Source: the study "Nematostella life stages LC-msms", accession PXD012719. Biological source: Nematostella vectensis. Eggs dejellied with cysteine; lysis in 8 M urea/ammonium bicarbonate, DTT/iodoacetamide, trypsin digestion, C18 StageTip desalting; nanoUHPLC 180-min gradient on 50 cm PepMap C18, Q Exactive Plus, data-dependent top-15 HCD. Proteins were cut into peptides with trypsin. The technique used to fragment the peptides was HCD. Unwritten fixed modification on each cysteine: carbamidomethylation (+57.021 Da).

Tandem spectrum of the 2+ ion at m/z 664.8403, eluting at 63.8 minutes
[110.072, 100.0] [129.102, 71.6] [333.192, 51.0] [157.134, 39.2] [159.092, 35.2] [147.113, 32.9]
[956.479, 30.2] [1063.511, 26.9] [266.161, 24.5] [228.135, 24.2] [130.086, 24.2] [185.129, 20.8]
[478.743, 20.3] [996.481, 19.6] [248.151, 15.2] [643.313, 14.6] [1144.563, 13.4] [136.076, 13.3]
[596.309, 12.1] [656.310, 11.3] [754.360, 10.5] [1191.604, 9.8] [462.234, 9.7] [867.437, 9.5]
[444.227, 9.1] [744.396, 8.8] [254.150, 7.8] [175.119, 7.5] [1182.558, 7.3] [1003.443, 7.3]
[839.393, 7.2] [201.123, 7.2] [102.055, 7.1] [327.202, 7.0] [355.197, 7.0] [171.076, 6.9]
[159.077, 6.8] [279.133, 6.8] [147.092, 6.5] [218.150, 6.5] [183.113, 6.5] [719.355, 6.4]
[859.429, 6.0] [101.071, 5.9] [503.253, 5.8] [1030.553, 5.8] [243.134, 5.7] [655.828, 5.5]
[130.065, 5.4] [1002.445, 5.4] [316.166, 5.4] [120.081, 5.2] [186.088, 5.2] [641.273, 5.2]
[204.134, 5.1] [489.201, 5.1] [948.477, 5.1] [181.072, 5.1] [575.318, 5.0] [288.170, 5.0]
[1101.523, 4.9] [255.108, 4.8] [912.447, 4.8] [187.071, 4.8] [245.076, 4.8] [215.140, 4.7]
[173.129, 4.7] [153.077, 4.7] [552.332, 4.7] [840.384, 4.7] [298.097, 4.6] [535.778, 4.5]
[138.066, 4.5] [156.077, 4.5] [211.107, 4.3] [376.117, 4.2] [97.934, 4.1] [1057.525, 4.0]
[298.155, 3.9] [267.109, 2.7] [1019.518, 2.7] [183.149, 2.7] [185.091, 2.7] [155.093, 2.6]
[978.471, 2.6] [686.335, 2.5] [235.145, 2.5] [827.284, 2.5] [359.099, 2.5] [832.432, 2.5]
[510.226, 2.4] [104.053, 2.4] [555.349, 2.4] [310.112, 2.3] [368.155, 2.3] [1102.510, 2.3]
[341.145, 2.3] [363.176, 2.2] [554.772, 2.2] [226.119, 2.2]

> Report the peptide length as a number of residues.
Number of residues: 10.

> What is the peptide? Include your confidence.
1. HKDEMLLEWK | 99%

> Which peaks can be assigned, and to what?
immonium H 110.072
y(1)-H2O 129.102
y(2) 333.192
immonium W 159.092
y(1) 147.113
y(8) 1063.511
b(2) 266.161
y(1)-NH3 130.086
b(8) 996.481
b(2)-H2O 248.151
y(9)^2 596.309
b(6) 754.360
y(9) 1191.604
y(3) 462.234
b(7) 867.437
y(3)-H2O 444.227
b(9) 1182.558
immonium E 102.055
int LE 243.134
precursor-H2O^2 655.828
y(2)-NH3 316.166
b(5) 641.273
int DEML 489.201
y(7) 948.477
y(4) 575.318
int DE 245.076
int LE-CO 215.140
int DEM 376.117
b(8)-H2O 978.471
b(4) 510.226
immonium M 104.053
b(3)-H2O 363.176

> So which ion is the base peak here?
mz=110.072; ion=immonium H; description=the immonium ion of histidine

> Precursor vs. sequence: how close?
By calculation the m/z is 664.8370, which means an error of +5.0 ppm.